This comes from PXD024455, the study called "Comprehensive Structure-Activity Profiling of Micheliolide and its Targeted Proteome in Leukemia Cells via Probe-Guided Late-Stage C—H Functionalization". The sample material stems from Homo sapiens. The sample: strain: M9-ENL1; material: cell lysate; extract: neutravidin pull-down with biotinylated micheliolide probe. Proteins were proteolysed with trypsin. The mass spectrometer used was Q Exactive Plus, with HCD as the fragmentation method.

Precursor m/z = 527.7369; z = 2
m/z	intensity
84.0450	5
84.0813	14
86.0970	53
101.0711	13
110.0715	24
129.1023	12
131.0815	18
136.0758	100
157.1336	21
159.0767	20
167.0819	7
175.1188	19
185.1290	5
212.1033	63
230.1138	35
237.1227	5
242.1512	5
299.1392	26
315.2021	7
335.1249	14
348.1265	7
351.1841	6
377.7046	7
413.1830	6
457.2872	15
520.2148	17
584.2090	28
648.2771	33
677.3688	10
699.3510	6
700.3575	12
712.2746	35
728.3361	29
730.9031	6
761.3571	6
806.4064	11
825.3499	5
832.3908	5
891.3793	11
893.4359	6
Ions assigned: 175.1188 = y1; 584.2090 = y4; 712.2746 = y5; 825.3499 = y6; 413.1830 = y6++; 159.0767 = b2; 230.1138 = b3; 520.2148 = y4-CH4SO; 648.2771 = y5-CH4SO; 348.1265 = y5-NH3++; 761.3571 = y6-CH4SO; 212.1033 = b3-H2O; 131.0815 = a2; 84.0450 = imm(Q-NH3); 86.0970 = imm(L/I); 101.0711 = imm(Q)
Interpretation: ASALQDM[Oxidation]M[Oxidation]R
Confidence in the match: very high, 99%
Lower-ranked matches: none
Matched intensity: 50% | Precursor neutral mass: 1053.459 Da